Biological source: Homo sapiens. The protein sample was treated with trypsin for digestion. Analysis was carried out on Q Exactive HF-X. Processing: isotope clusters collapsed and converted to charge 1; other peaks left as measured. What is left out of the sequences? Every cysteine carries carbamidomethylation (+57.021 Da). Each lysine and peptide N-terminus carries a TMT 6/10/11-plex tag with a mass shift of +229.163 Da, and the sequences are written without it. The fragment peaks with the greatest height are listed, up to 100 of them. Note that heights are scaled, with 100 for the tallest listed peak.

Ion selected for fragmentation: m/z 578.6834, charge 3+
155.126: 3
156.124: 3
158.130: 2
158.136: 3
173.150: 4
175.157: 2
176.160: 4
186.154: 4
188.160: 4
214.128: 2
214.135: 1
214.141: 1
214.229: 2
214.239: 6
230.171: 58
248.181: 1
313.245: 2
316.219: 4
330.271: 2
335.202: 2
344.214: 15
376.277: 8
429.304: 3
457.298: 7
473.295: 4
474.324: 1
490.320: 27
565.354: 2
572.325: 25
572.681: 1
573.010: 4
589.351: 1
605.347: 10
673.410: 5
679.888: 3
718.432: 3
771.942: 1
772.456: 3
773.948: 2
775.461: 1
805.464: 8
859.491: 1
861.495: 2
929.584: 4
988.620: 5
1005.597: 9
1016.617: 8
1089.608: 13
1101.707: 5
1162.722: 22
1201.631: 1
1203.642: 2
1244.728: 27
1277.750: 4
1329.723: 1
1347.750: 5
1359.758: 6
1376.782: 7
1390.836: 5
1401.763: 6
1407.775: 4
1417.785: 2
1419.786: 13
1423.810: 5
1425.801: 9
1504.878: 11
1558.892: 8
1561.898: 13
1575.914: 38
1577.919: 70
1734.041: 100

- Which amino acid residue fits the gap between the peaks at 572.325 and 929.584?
  A residue mass of 357.258, that of lysine (K) with a TMT 6/10/11-plex tag, matches the observed gap of 357.259.

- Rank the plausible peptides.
  NLDKSIDNK
ID confidence: confident

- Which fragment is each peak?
  - y1, 376.277
- y2, 490.320
- y3, 605.347
- y4, 718.432
- y5, 805.464
- y6, 1162.722
- y7, 1277.750
- y8, 1390.836
- b1, 344.214
- b2, 457.298
- b3, 572.325
- b4, 929.584
- b5, 1016.617
- b6^2+, 565.354
- b7, 1244.728
- b8^2+, 679.888
- y2-NH3, 473.295
- a1, 316.219
- a2, 429.304
- a5, 988.620
- p-H2O^3+, 572.681
- p-NH3^3+, 573.010
- p, 1734.041
- internal-LDKS, 673.410
- cleaved tag, 230.171

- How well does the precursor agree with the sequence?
  From the calculated m/z, 578.6837, an error of -0.5 ppm follows.

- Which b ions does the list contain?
  b1, b2, b3, b4, b5, b6, b7 and b8.

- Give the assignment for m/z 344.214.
  m/z 344.214 is due to b1, that is, the first residue (N), charge 1+.

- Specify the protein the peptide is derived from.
  Polyadenylate-binding protein 1 (PABPC1, P11940), residues 105 to 113 (shared; other genes: 2).